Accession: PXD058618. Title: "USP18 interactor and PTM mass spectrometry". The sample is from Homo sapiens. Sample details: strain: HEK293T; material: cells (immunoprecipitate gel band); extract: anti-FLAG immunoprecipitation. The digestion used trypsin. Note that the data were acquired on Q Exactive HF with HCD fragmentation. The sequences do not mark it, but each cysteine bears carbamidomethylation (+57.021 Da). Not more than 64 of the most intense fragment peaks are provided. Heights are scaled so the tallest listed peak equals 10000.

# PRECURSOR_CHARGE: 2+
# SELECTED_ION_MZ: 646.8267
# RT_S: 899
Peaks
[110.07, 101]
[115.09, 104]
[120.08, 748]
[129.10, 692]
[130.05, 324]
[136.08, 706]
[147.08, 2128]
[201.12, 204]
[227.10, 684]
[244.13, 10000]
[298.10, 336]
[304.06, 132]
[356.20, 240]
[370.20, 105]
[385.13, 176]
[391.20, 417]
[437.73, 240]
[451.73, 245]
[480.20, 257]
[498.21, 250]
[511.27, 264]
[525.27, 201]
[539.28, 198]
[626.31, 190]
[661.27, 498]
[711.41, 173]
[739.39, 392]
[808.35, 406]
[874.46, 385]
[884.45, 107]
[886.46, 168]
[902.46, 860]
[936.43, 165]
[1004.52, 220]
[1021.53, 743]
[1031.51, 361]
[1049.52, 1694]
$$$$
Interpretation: KICHSLYFPQ
Match confidence: confident, 99%
Modified residues: only the fixed ones; Elemental formula: C60H89N15O15S; Matched intensity: 86%; Cleavages seen: 6 of 9; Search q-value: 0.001; Protein: Ubl carboxyl-terminal hydrolase 18 (USP18, Q9UMW8); Protein positions: 268-277; Protein's organism: Homo sapiens; Stretches of unproven order: K1-H4
Fragment matches:
| m/z | ion |
|---|---|
| 147.08 | y1 |
| 244.13 | y2 |
| 391.20 | y3 |
| 539.28 | b4 |
| 626.31 | b5 |
| 739.39 | b6 |
| 370.20 | b6++ |
| 902.46 | b7 |
| 451.73 | b7++ |
| 1049.52 | b8 |
| 525.27 | b8++ |
| 130.05 | y1-NH3 |
| 227.10 | y2-NH3 |
| 884.45 | b7-H2O |
| 1031.51 | b8-H2O |
| 874.46 | a7 |
| 1021.53 | a8 |
| 201.12 | int. SL |
| 298.10 | int. CH |
| 385.13 | int. CHS |
| 498.21 | int. ICHS |
| 110.07 | imm(H) |
| 120.08 | imm(F) |
| 136.08 | imm(Y) |